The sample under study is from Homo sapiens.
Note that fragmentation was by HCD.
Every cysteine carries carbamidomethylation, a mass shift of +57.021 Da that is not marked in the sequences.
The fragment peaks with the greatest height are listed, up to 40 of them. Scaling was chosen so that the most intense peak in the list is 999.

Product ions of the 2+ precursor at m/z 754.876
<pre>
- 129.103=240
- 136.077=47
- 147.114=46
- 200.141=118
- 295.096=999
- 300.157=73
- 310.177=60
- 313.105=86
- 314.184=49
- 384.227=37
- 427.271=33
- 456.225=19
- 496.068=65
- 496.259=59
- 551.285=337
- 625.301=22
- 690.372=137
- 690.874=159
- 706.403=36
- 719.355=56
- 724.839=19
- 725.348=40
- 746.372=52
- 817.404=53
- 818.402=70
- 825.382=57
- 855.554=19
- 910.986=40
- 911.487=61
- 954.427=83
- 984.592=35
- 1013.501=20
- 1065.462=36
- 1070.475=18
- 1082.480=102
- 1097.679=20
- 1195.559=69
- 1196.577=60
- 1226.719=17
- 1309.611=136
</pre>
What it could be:
#1 AKNLQEAEEWYK | high, 99%
Molecular formula: C68H101N17O22 | Bonds covered: 10 of 11 | Observed mass: 1507.737 Da | Residues the ladder does not order: A7-E8
Fragment matches: 147.114 is y1; 310.177 is y2; 496.259 is y3; 625.301 is y4; 825.382 is y6; 954.427 is y7; 1082.480 is y8; 1195.559 is y9; 1309.611 is y10; 719.355 is y11(2+); 200.141 is b2; 314.184 is b3; 427.271 is b4; 1013.501 is b9; 129.103 is y1-H2O; 1065.462 is y8-NH3; 136.077 is imm. Y